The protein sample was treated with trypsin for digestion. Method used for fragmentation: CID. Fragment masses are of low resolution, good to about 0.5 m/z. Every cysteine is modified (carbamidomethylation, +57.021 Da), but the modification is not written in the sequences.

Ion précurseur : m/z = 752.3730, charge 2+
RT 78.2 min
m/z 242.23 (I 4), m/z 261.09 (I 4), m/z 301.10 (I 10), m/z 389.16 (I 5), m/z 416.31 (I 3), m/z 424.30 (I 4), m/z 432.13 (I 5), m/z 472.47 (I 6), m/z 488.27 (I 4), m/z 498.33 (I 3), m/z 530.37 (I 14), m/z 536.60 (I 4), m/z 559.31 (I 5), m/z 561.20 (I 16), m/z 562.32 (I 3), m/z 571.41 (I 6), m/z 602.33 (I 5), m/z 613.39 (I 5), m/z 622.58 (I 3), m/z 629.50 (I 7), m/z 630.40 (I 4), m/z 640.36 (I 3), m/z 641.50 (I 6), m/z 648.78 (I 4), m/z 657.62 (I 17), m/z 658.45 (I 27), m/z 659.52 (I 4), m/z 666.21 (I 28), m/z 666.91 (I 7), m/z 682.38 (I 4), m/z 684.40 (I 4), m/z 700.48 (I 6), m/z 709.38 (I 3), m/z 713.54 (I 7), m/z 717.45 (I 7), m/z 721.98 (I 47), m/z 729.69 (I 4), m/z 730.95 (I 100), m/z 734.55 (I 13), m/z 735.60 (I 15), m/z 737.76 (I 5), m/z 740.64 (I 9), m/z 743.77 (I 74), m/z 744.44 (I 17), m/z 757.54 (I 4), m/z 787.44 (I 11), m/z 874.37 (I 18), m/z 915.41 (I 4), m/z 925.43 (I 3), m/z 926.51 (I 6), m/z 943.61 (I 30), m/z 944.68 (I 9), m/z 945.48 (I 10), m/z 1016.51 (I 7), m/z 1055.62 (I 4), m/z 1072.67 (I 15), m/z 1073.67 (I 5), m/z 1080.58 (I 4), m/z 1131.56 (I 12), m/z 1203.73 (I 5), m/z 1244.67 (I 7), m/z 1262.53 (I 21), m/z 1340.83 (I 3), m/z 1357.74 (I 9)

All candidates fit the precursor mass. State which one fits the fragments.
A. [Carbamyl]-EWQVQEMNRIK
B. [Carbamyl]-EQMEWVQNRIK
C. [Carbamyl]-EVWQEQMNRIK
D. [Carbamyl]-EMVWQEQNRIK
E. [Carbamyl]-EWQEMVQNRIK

Option B. Compare the matched b and y ions: 6 for A, 17 for B, 6 for C, 10 for D and 8 for E.

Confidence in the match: 0.90
Assignments: 242.23 is y2-H2O, 301.10 is b2, 416.31 is y3, 432.13 is b3, 472.47 is y7^2+, 530.37 is y4, 561.20 is b4, 562.32 is b4 isotope, 602.33 is y9^2+, 641.50 is y5-NH3, 657.62 is y10-H2O^2+, 658.45 is y5, 659.52 is y5 isotope, 666.21 is y10^2+, 743.77 is precursor-H2O^2+, 757.54 is y6, 926.51 is y7-NH3, 943.61 is y7, 944.68 is y7 isotope, 1055.62 is y8-NH3, 1072.67 is y8, 1073.67 is y8 isotope, 1203.73 is y9, 1244.67 is b9, 1357.74 is b10